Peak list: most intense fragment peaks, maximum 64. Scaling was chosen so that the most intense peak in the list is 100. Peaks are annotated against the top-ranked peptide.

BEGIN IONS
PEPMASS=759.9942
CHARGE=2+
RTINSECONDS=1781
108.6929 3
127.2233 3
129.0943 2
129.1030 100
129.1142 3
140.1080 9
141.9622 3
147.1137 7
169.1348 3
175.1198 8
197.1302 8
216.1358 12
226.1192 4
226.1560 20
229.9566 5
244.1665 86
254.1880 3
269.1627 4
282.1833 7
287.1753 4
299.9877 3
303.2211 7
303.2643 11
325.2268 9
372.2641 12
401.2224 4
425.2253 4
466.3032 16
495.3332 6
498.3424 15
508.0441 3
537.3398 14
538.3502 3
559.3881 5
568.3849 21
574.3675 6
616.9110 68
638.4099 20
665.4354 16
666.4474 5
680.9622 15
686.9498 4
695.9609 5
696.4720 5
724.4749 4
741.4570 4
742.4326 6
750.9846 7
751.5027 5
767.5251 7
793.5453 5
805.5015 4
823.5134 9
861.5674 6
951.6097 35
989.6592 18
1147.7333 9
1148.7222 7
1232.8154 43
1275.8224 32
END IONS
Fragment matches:
- y1, 147.1137
- y2, 244.1665
- y3, 372.2641
- y5, 568.3849
- y6, 696.4720
- y7, 767.5251
- y10, 1232.8154
- y10²⁺, 616.9110
- y11²⁺, 680.9622
- y12²⁺, 724.4749
- b3, 287.1753
- b7, 823.5134
- b8, 951.6097
- b10, 1147.7333
- b10²⁺, 574.3675
- b11, 1275.8224
- b11²⁺, 638.4099
- b12²⁺, 686.9498
- y1-H2O, 129.1030
- y2-H2O, 226.1560
- b3-H2O, 269.1627
- b7-H2O, 805.5015
- parent-H2O²⁺, 750.9846
- internal PV-CO, 169.1348
- internal PV, 197.1302
- internal SK, 216.1358
- internal PK[+56.0262]-CO, 254.1880
- internal PK[+56.0262], 282.1833
- internal KPV, 325.2268
- internal PK[+56.0262]K[+56.0262], 466.3032
- internal PK[+56.0262]K[+56.0262]A, 537.3398
- internal PK[+56.0262]K[+56.0262]AK, 665.4354
Proposed sequence: ASKPK[+56.0262]K[+56.0262]AKPVKPK, highly likely
Bonds covered: 9 of 12
Species: Homo sapiens
Observed mass: 1517.974 Da
Residues whose order the peaks leave open: P4-K6, P9-V10

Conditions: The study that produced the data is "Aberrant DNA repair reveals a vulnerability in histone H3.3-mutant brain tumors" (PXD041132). Species sampled: Homo sapiens. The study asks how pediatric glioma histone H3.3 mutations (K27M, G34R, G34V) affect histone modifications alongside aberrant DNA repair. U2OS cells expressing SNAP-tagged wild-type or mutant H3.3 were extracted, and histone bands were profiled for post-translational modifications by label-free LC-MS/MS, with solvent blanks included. Protein cleavage by trypsin. Mass spectrometer: Q Exactive HF. Fragmentation method: HCD.